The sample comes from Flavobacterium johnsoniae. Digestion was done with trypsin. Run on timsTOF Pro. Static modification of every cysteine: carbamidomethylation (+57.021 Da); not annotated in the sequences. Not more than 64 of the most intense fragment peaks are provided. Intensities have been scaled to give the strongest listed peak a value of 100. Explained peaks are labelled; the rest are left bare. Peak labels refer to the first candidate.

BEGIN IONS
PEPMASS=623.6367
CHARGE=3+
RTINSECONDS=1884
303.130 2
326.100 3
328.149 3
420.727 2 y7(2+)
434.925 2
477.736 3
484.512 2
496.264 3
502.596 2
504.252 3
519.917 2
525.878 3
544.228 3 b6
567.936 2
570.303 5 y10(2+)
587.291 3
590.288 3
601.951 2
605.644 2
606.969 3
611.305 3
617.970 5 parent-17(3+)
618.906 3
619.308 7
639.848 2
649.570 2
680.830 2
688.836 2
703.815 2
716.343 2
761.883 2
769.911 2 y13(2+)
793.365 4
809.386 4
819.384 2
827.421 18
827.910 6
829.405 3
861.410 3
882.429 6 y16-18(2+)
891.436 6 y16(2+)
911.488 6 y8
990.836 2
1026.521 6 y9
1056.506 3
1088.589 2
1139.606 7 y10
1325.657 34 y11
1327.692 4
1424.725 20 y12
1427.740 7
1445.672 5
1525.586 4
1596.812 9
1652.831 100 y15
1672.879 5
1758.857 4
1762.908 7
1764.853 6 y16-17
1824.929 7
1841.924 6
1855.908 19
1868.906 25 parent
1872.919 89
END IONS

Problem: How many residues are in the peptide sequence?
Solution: 17 residues in total.

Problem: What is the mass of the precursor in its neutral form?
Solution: (m/z − 1.00728) × 3 = 1867.888 Da.

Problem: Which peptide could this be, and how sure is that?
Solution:
  SEGGNVWLDADKTSVYK (confidence 0.99)

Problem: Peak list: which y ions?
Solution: y7, y8, y9, y10, y11, y12, y13, y15 and y16.